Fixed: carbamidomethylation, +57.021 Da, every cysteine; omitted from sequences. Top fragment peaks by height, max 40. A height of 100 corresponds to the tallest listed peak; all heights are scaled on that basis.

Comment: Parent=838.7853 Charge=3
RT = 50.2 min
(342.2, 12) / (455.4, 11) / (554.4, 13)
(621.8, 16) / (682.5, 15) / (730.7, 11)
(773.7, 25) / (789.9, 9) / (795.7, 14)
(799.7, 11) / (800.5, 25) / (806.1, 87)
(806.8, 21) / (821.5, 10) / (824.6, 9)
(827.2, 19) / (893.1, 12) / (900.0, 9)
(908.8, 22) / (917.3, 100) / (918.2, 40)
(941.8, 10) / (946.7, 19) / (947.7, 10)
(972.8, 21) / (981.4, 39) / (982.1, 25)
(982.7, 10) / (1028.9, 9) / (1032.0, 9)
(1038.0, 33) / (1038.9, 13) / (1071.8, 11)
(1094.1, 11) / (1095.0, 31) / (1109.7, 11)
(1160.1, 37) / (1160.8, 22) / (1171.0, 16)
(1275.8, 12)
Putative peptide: VPMLLKPQQGGQQYFNHFLIR
Conf.: high, 90%
Alternative assignments: n/a
Mods: none
Precursor error: -1.0 ppm
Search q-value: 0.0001
Taxon: Trypanosoma brucei
Neutral mass: 2513.334 Da
Order not fixed by the main ion series: P7-Q13, N16-I20
Explained peaks:
799.7 y6
946.7 y7
1109.7 y8
917.3 y15++
981.4 y16++
1038.0 y17++
1094.1 y18++
1160.1 y19++
773.7 y19+++
806.1 y20+++
554.4 b5
682.5 b6
1171.0 b20++
947.7 y7 13C

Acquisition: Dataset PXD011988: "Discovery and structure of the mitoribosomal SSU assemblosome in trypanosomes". Taxon: Trypanosoma brucei brucei TREU927. Conditions of this sample: strain: TREU927; material: affinity-purified mitoribosomal small subunit assembly intermediate. The sample was digested using trypsin. Which instrument? LTQ Orbitrap Elite. Fragments were measured at unit resolution, so match them within 0.5 m/z.